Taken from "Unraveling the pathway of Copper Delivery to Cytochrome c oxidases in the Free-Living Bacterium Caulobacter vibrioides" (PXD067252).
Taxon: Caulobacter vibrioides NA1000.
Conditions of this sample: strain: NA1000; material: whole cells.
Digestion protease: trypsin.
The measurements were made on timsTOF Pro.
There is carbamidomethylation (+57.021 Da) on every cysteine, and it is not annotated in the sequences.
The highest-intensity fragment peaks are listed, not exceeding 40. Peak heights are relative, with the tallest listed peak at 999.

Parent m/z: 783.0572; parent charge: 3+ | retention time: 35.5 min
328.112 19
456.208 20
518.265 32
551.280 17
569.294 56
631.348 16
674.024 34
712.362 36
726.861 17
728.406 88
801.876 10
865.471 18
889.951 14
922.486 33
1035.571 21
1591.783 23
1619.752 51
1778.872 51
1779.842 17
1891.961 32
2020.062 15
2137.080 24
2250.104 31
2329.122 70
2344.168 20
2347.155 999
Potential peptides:
- PDDKLNVNGGACALGHPIGASGAR - 90%
Modifications: only the fixed ones | Theoretical neutral mass: 2346.1499 Da | Mass error: -0.0 ppm | Matched intensity: 90% | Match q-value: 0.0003 | Source protein: Acetyl-CoA acetyltransferase (CCNA_00938, A0A0H3C4Z7) | Species: Caulobacter vibrioides | Observed mass: 2346.150 Da | Order not shown by the fragments: N6-A13, G19-R24
Peak labels: y6+ = 518.265 | y7+ = 631.348 | y8+ = 728.406 | y9+ = 865.471 | y10+ = 922.486 | y11+ = 1035.571 | y19+ = 1778.872 | y19++ = 889.951 | y20+ = 1891.961 | y21+ = 2020.062 | y21+++ = 674.024 | y22+++ = 712.362 | y23+ = 2250.104 | b3+ = 328.112 | b4+ = 456.208 | b5+ = 569.294 | b16+ = 1619.752 | b5-H2O+ = 551.280 | b16-NH3++ = 801.876 | precursor+ = 2347.155